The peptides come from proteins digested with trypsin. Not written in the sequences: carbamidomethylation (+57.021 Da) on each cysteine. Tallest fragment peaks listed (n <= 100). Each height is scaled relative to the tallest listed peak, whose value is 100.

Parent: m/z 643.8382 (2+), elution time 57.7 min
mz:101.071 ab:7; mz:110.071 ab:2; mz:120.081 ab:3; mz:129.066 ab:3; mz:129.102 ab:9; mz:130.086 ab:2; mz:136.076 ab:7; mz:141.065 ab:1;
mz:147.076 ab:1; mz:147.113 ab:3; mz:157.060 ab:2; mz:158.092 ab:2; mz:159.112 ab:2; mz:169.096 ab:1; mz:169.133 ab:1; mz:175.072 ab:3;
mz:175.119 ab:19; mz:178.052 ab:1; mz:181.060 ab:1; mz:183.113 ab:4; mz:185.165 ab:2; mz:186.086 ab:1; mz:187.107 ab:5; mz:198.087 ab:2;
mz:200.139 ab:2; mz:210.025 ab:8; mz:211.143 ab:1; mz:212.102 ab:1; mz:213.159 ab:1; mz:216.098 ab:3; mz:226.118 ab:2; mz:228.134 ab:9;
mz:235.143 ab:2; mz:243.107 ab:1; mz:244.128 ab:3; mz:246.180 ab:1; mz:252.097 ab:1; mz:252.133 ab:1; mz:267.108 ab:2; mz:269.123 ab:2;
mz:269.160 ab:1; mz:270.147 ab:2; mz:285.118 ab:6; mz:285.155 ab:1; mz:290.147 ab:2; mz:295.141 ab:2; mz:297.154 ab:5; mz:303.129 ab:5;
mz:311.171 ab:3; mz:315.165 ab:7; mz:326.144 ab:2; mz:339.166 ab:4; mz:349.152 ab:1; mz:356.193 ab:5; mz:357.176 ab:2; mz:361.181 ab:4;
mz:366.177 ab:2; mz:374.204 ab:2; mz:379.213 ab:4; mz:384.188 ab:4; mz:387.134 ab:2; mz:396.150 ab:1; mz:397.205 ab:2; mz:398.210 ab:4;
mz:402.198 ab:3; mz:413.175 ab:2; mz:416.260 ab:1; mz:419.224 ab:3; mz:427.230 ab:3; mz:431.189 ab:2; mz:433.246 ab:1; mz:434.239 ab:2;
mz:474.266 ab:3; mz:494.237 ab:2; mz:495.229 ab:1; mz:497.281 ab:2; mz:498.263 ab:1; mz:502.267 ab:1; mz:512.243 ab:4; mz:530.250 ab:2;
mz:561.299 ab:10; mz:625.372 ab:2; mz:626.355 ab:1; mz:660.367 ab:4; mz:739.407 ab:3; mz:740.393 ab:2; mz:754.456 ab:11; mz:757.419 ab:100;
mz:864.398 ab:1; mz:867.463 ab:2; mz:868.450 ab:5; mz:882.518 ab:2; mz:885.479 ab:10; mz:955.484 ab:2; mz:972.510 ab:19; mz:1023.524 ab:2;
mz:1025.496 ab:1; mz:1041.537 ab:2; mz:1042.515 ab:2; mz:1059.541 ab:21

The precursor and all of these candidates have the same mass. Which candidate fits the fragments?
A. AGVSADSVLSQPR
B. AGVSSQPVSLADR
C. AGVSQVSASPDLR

The answer is B. For the b and y ions, the match counts are 6 for A, 15 for B and 6 for C.

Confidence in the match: 99%
Marked peaks: [(101.071, "a2"), (129.066, "b2"), (147.076, "int SS-CO"), (157.060, "int SS-H2O"), (158.092, "y1-NH3"), (159.112, "int VS-CO"), (169.096, "int VS-H2O"), (175.072, "int SS"), (175.119, "y1"), (187.107, "int VS"), (198.087, "int SQ-H2O"), (200.139, "a3"), (216.098, "int SQ"), (226.118, "int QP"), (228.134, "b3"), (244.128, "int GVS"), (285.118, "int SSQ-H2O"), (290.147, "y2"), (297.154, "b4-H2O"), (303.129, "int SSQ"), (315.165, "b4"), (361.181, "y3"), (374.204, "a5"), (379.213, "y7^2"), (384.188, "b5-H2O"), (402.198, "b5"), (434.239, "y8-H2O^2"), (474.266, "y4"), (512.243, "b6-H2O"), (561.299, "y5"), (660.367, "y6"), (739.407, "y7-H2O"), (740.393, "y7-NH3"), (757.419, "y7"), (867.463, "y8-H2O"), (868.450, "y8-NH3"), (885.479, "y8"), (955.484, "y9-NH3"), (972.510, "y9"), (1041.537, "y10-H2O"), (1042.515, "y10-NH3"), (1059.541, "y10")]